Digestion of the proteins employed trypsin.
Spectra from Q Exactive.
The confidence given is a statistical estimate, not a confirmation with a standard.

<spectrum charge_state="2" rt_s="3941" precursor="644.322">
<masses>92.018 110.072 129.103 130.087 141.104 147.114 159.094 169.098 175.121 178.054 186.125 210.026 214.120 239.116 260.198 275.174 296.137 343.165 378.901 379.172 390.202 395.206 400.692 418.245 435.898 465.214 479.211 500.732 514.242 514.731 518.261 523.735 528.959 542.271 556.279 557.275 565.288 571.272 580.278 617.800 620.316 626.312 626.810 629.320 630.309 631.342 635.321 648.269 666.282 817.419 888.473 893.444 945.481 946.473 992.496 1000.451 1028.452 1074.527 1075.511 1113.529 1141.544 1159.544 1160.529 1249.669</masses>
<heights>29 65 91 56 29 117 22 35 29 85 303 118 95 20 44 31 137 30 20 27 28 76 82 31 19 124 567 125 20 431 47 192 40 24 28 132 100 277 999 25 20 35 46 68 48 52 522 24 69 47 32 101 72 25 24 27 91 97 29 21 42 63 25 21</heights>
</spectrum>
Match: NVEGAWIQDQK (almost certain)
Chemical formula: C56H86N16O19
Bonds covered: 9 of 10
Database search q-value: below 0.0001
Measured neutral mass: 1286.629 Da
Order taken from the database: N1-V2
Marked peaks:
129.103 y1-H2O
130.087 y1-NH3
147.114 y1
159.094 W immonium
186.125 a2
214.120 b2
275.174 y2
343.165 b3
390.202 y3
518.261 y4
631.342 y5
635.321 precursor-H2O^2+
817.419 y6
888.473 y7
945.481 y8
1074.527 y9
1141.544 b10